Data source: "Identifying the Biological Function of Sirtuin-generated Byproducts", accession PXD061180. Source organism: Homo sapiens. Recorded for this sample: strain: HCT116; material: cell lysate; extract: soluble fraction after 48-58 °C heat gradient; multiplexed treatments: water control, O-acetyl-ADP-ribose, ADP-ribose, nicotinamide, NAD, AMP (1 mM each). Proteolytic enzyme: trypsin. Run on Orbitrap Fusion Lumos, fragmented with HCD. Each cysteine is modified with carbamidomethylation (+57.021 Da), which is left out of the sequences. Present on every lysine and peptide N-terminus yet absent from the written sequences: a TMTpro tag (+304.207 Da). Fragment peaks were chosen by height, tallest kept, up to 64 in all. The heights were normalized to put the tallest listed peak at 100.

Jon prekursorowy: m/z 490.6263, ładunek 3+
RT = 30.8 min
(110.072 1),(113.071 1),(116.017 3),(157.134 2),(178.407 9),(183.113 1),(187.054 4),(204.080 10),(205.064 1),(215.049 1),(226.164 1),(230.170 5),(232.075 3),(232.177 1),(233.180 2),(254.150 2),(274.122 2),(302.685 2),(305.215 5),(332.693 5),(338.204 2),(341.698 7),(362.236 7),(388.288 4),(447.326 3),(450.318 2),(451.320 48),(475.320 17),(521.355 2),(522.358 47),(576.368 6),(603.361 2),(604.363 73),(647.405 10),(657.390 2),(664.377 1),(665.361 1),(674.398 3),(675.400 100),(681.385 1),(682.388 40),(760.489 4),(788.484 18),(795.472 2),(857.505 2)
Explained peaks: 451.320 y1 | 226.164 y1 2+ | 522.358 y2 | 682.388 y3 | 341.698 y3 2+ | 795.472 y4 | 362.236 b1 | 475.320 b2 | 604.363 b3 | 675.400 b4 | 788.484 b5 | 664.377 y3-H2O | 665.361 y3-NH3 | 657.390 b4-H2O | 447.326 a2 | 576.368 a3 | 647.405 a4 | 760.489 a5 | 204.080 internal CA-CO | 232.075 internal CA | 274.122 internal IC | 305.215 intact tag
Peptide: GLEAICAK
Probability correct: 0.99
Molecular formula: C52[13C]14H114N12[15N]4O18S; Monoisotopic mass: 1468.8569 Da; Protein match: Delta(24)-sterol reductase (DHCR24, Q15392); Protein positions: 247-254; Species: Homo sapiens; Observed mass: 1468.857 Da; Stretches of unproven order: none